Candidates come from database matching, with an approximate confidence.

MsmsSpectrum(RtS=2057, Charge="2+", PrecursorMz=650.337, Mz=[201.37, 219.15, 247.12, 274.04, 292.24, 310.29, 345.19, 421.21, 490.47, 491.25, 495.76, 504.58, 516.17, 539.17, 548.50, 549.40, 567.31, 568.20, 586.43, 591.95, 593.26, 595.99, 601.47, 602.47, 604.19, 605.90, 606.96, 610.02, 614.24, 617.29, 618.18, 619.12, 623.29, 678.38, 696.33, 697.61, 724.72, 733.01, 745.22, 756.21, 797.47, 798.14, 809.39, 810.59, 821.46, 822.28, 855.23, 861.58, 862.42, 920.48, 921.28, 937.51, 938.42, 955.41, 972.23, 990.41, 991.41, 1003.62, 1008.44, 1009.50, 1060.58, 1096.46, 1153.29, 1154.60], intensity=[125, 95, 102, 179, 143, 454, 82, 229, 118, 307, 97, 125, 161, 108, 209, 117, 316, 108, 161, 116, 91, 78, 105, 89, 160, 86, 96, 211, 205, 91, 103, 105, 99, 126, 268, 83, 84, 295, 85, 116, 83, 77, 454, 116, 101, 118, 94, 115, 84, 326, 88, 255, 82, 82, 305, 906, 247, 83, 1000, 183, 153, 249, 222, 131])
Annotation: 310.29 = y2; 567.31 = y4; 696.33 = y5; 809.39 = y6; 937.51 = y7; 1008.44 = y8; 548.50 = y9²⁺; 491.25 = b4; 604.19 = b5; 861.58 = b7; 990.41 = b8; 421.21 = y3-H2O; 920.48 = y7-NH3; 274.04 = b2-H2O; 345.19 = b3-H2O; 292.24 = b2 or y2-H2O; 568.20 = y4 iso1; 921.28 = y7-NH3 iso1; 938.42 = y7 iso1; 991.41 = b8 iso1; 1009.50 = y8 iso1
Proposed peptide: (cam)-FSAQLEKEYK
Estimated probability: 90%
Modifications: carbamidomethylation on the N-terminus | Backbone bonds with an ion: 8 of 9 | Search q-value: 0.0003 | Protein: Glycogen phosphorylase, brain form (Pygb, Q8CI94) | Neutral mass: 1298.659 Da | Residues the ladder does not order: Y9-K10

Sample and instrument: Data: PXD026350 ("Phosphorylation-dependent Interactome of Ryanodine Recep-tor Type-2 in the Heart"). Organism: Mus musculus. Sample details: material: heart ventricle lysate. Digestion protease: trypsin. Mass spectrometer LTQ Orbitrap Discovery, fragmentation CID. The fragment scans are low resolution (about ±0.5 m/z).